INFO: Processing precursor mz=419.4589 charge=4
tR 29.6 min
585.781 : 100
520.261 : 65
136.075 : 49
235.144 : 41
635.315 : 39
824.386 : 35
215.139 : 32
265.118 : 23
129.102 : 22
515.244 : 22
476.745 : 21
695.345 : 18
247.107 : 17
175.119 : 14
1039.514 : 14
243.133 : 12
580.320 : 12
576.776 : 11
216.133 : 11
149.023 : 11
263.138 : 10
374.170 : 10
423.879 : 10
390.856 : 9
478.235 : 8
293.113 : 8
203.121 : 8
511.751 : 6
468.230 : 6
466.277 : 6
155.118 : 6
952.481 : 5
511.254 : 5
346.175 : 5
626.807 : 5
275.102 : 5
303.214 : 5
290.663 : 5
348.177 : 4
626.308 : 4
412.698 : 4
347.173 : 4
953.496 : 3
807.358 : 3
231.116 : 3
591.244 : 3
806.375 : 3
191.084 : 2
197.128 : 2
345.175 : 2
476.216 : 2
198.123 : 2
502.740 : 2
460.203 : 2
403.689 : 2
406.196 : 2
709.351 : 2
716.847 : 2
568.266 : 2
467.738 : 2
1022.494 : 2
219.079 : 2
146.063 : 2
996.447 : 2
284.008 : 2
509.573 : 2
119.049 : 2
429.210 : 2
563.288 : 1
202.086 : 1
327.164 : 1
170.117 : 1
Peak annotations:
immonium Y: 136.075
y1: 175.119
int MS-CO: 191.084
int SK-H2O: 198.123
int VM-CO: 203.121
a2: 215.139
int SK: 216.133
int MS: 219.079
int VM: 231.116
int YV-CO: 235.144
b2: 243.133
int YV: 263.138
int EY-CO: 265.118
int EY-H2O: 275.102
y4^2: 290.663
int EY: 293.113
y2: 303.214
int SKE-H2O: 327.164
int SKE: 345.175
y8^3: 347.173
y5^2: 348.177
y9^3: 390.856
y6-H2O^2: 403.689
b3: 406.196
y6^2: 412.698
y10^3: 423.879
int SKED: 460.203
y3: 466.277
y7-H2O^2: 467.738
y7-NH3^2: 468.230
int MSKE: 476.216
y7^2: 476.745
y11^3: 478.235
y8-H2O^2: 511.254
y8-NH3^2: 511.751
y8^2: 520.261
y4-NH3: 563.288
y9-H2O^2: 576.776
y4: 580.320
y9^2: 585.781
y10-H2O^2: 626.308
y10-NH3^2: 626.807
y10^2: 635.315
y5: 695.345
y11^2: 716.847
y6-H2O: 806.375
y6-NH3: 807.358
y6: 824.386
y7: 952.481
y8-NH3: 1022.494
y8: 1039.514
Proposed peptide: LEYVMSKEDNYKR, probability 99%
Modified residues: none
Monoisotopic mass: 1673.8083 Da
Matched intensity: 84%
Protein's organism: Homo sapiens
Precursor neutral mass: 1673.806 Da
Order not shown by the fragments: L1-E2

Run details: The sample was prepared from Homo sapiens. Digestion protease: trypsin. Fragment ions were generated by HCD.